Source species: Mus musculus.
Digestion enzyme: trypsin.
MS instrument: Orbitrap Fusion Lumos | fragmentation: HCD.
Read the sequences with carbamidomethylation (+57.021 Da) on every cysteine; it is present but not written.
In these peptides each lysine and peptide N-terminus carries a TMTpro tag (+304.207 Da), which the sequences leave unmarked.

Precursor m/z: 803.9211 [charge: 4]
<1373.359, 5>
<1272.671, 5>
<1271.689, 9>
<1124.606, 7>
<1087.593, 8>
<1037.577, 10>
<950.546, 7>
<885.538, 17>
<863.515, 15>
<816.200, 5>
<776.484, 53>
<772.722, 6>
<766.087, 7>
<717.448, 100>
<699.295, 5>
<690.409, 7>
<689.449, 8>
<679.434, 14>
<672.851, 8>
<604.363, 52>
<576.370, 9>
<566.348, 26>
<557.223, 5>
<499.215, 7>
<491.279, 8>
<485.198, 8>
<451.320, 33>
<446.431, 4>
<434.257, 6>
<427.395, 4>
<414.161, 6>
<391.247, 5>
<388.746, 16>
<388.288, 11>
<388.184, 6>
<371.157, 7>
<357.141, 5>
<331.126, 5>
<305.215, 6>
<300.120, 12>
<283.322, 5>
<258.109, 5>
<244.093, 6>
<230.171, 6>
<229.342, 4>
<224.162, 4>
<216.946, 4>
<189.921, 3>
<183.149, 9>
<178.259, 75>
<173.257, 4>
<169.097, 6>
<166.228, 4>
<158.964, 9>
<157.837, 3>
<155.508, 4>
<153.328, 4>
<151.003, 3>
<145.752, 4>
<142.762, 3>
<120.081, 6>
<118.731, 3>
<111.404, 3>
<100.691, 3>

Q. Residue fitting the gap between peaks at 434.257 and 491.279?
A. Taking the difference yields 57.022, in agreement with glycine (G), residue mass 57.021.

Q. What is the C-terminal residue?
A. Lysine, K.

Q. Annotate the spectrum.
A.
120.081  Imm-F
169.097  int(PA)
244.093  int(DQ)
258.109  int(QE)
300.120  int(PSD)
305.215  cleaved tag
331.126  int(SDQ)
357.141  int(GPSD)
371.157  int(PASD)
388.746  y4^2
434.257  b1
451.320  y1
491.279  b2
499.215  int(PASDQ)
566.348  y2
576.370  a3
604.363  b3
679.434  y3
689.449  a4
717.448  b4
776.484  y4
863.515  y5
885.538  b6
950.546  y6
1037.577  y7
1087.593  b8
1124.606  y8
1271.689  y9

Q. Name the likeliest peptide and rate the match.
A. EGLLPASDQEAGGPSDIFSSSSPLDK
ID confidence: almost certain
Also possible: none

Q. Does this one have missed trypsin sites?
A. No missed sites.

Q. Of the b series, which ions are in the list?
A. b1, b2, b3, b4, b6 and b8.

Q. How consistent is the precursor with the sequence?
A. Calculation gives m/z 803.9168, hence an error of +5.3 ppm.

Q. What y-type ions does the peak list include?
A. y1, y2, y3, y4, y5, y6, y7, y8 and y9.